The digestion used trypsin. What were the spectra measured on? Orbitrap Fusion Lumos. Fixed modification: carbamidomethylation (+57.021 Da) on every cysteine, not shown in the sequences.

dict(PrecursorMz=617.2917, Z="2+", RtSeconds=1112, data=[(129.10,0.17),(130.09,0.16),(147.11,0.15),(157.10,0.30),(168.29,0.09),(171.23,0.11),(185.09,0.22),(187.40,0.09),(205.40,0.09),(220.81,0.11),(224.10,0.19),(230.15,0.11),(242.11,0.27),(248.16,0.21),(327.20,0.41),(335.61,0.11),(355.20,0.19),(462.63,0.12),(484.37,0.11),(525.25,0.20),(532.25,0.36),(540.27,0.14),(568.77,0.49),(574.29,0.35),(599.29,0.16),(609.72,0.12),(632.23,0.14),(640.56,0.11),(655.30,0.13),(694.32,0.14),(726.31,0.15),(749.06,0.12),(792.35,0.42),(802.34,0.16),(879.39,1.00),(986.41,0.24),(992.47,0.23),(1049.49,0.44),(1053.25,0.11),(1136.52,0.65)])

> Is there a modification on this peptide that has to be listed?
No, there is none to report.

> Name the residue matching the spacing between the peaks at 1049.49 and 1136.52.
The spacing of 87.03 matches serine (S), whose residue mass is 87.03.

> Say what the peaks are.
mz,ion
147.11,y1 +K
248.16,y2 +T
540.27,y4 +EY
655.30,y5 +D
792.35,y6 +H
879.39,y7 +S
992.47,y8 +I
1049.49,y9 +G
525.25,y9^2+
1136.52,y10 +S
568.77,y10^2+
185.09,b2 +PS
242.11,b3 +G
355.20,b4 +I
694.32,b7 +SHD
129.10,y1-H2O
130.09,y1-NH3
230.15,y2-H2O
224.10,b3-H2O
157.10,a2
327.20,a4

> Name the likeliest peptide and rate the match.
PSGISHDEYTK
Certainty: confident
Could also be: none

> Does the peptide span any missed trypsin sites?
There are none.

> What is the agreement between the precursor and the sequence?
Calc. m/z 617.2909, error +1.2 ppm.

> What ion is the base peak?
The ion at m/z 879.39 is y7, corresponding to the last 7 residues (SHDEYTK), charge 1+.